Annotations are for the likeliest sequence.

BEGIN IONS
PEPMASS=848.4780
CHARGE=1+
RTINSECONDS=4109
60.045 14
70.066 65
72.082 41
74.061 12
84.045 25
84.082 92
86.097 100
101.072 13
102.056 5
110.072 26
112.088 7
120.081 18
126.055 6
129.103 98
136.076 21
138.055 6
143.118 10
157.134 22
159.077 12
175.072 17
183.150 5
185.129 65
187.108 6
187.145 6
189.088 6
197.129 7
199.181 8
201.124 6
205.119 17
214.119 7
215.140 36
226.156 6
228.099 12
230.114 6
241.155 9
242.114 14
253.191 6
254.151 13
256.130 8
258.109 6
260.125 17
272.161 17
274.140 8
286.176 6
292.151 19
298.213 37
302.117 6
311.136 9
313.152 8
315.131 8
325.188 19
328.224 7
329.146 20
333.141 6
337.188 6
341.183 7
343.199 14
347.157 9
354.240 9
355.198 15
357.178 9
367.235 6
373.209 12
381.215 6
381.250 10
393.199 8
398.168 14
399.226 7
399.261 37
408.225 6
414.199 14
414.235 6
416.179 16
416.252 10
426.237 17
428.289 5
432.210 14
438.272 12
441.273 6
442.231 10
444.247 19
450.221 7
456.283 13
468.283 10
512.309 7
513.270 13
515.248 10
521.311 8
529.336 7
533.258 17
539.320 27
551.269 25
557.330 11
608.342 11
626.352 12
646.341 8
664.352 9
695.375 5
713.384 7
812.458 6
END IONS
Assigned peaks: {"205.119": "y2 +SV", "292.151": "y3 +S", "393.199": "y4 +T", "450.221": "y5 +G", "551.269": "y6 +T", "664.352": "y7 +L", "185.129": "b2 +AL", "298.213": "b3 +L", "399.261": "b4 +T", "456.283": "b5 +G", "557.330": "b6 +T", "187.108": "y2-H2O", "274.140": "y3-H2O", "432.210": "y5-H2O", "533.258": "y6-H2O", "646.341": "y7-H2O", "381.250": "b4-H2O", "438.272": "b5-H2O", "539.320": "b6-H2O", "626.352": "b7-H2O", "713.384": "b8-H2O", "157.134": "a2", "428.289": "a5", "529.336": "a6", "242.114": "int. TGT-H2O", "254.151": "int. LTG-H2O", "260.125": "int. TGT", "272.161": "int. LTG", "328.224": "int. LLT", "333.141": "int. GTSS", "347.157": "int. TGTS", "373.209": "int. LTGT", "60.045": "immonium S", "72.082": "immonium V", "74.061": "immonium T", "86.097": "immonium L/I"}
Ranking:
#1 ALLTGTSSV - 99%
Elemental formula: C36H65N9O14 | Calculated mass: 847.4651 Da | Error: +6.6 ppm | Intensity explained: 43% | Bonds covered: 6 of 8 | From protein: Peroxisomal ATPase PEX6 (PEX6, Q13608) | Protein's organism: Homo sapiens | Precursor neutral mass: 847.471 Da

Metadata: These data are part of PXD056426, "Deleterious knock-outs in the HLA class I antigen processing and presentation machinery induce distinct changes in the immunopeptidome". Biological source: Homo sapiens. Experimental condition: strain: HAP1; material: cultured cells; extract: HLA class I immunopeptides (W6/32 immunoprecipitation). Protease treatment was omitted before the peptides were measured. The instrument in this experiment was Q Exactive HF; ions were fragmented by HCD.